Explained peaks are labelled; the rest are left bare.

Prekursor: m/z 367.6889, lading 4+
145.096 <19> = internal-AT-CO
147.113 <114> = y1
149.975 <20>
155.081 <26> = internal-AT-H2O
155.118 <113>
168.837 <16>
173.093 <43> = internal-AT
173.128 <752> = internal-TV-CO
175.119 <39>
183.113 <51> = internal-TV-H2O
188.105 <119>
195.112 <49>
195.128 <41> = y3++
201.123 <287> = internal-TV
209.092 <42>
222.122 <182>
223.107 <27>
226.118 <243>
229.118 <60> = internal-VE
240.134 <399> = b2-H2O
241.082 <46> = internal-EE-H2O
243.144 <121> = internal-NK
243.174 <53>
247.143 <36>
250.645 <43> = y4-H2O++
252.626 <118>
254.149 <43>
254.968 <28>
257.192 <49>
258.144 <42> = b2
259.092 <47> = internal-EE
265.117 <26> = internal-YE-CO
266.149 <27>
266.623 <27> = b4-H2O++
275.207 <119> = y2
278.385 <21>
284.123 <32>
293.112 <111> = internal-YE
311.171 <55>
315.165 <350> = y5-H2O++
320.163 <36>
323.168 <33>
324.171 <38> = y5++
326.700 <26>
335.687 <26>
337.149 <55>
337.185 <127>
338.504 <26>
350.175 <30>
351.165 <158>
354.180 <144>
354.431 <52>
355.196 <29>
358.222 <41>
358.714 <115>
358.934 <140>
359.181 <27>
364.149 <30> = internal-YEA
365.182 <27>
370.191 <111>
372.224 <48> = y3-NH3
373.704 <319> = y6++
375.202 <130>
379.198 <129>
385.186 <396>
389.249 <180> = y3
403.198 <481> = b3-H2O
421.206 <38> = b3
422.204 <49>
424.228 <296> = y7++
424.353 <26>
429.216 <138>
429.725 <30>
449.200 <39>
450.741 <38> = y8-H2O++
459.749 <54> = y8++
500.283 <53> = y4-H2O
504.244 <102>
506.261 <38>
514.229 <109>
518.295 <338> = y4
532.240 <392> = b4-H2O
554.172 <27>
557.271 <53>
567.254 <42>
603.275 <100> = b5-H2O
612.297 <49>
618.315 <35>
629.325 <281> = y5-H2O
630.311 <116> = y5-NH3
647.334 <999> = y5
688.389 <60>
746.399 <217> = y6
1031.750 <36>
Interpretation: EKYEATVEENKK (confident)
Modifications: none | Chemical formula: C63H102N16O24 | Calculated mass: 1466.7253 Da | Backbone bonds with an ion: 10 of 11 | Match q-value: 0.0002 | Organism: Rattus norvegicus | Observed mass: 1466.726 Da | Residues the ladder does not order: E1-K2

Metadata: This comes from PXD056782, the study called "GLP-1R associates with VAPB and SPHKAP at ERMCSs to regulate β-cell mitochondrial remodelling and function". Taxon: Rattus norvegicus. Conditions of this sample: material: beta cell line (insulinoma cells); extract: anti-FLAG co-immunoprecipitate, on-bead tryptic digest. Proteolytic enzyme: trypsin. Peptides were fragmented with HCD and the spectra were recorded on Q Exactive.